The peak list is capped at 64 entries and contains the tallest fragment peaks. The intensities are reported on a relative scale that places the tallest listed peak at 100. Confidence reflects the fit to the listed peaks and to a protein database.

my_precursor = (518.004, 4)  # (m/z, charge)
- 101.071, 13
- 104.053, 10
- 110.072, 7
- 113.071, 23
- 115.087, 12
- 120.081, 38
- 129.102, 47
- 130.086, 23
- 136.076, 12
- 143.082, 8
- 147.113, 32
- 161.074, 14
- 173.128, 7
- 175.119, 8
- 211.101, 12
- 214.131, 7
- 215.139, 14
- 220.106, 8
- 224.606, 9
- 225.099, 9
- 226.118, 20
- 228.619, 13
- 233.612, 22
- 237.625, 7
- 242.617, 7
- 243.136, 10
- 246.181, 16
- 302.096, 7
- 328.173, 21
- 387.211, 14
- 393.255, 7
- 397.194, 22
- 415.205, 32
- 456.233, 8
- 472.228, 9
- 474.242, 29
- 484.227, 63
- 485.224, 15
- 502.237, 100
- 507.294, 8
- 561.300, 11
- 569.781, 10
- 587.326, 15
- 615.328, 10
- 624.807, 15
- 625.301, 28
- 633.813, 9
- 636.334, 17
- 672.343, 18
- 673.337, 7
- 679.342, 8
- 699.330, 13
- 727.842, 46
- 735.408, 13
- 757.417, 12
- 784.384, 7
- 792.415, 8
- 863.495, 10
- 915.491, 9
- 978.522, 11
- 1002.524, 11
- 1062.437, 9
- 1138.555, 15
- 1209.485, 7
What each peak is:
101.071	Q immonium
104.053	M immonium
120.081	F immonium
129.102	y1-H2O
130.086	y1-NH3
147.113	y1
214.131	b2
242.617	b5-H2O++
246.181	y2
328.173	b3
387.211	a4
397.194	b4-H2O
415.205	b4
474.242	a5
484.227	b5-H2O
502.237	b5
507.294	y4
569.781	y9++
587.326	a6
615.328	b6
624.807	y10-H2O++
625.301	y10-NH3++
633.813	y10++
636.334	y5
672.343	b7
699.330	y11++
727.842	y12++
735.408	y6
784.384	y13++
863.495	y7
978.522	y8
1138.555	y9
Best hit: RGNSSLGMQC(cam)DKVENFVK
Confidence: confident
Could also be: n/a
Mods: carbamidomethylation on C10; Chemical formula: C85H141N27O29S2; Calculated monoisotopic mass: 2067.9830 Da; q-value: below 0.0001; Source protein: Dihydroxy-acid dehydratase (ilvD, A0AAI8QGD6); Observed mass: 2067.987 Da

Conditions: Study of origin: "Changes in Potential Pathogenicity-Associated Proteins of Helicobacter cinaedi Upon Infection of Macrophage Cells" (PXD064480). Source organism: Helicobacter cinaedi CCUG 18818 = ATCC BAA-847. Proteome of Helicobacter cinaedi strain BAA-847 was profiled under standard culture conditions and after 24 h infection of M1-type macrophages derived from donor blood, to find proteins linked to pathogenicity and foam cell formation. Sample details: strain: ATCC BAA-847. Protein digestion was performed with trypsin. Instrument: Q Exactive HF.